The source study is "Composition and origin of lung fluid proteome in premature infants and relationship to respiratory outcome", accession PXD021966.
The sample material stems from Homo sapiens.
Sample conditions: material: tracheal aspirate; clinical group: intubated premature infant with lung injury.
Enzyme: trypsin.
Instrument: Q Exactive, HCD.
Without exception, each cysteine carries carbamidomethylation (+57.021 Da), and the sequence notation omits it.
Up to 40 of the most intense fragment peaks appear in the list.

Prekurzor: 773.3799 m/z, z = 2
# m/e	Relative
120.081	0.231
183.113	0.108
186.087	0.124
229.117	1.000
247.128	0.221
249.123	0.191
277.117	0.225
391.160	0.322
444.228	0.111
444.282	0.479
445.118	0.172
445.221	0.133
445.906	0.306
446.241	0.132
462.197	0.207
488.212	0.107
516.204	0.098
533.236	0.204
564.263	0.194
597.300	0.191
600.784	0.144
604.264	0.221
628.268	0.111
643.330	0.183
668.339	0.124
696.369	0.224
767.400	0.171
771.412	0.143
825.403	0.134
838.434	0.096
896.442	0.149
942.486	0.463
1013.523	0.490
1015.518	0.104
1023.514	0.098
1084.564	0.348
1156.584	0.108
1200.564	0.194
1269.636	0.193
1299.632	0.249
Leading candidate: FENAAAGNKPEAVEV, firm
Explained intensity: 63%
From protein: Actin-related protein 2/3 complex subunit 2 (ARPC2, O15144)
Taxon: Homo sapiens
Neutral mass: 1544.745 Da
Specificity: one end was not made by the enzyme
Annotation:
ion	m/z
F immonium	120.081
internal NA	186.087
y2-H2O	229.117
y2	247.128
a2	249.123
b2	277.117
b3	391.160
b4	462.197
b5-NH3	516.204
b5	533.236
b12^2	600.784
b6	604.264
y6	643.330
y7	771.412
y9	942.486
y10	1013.523
y11	1084.564
b12	1200.564
y13	1269.636
b13	1299.632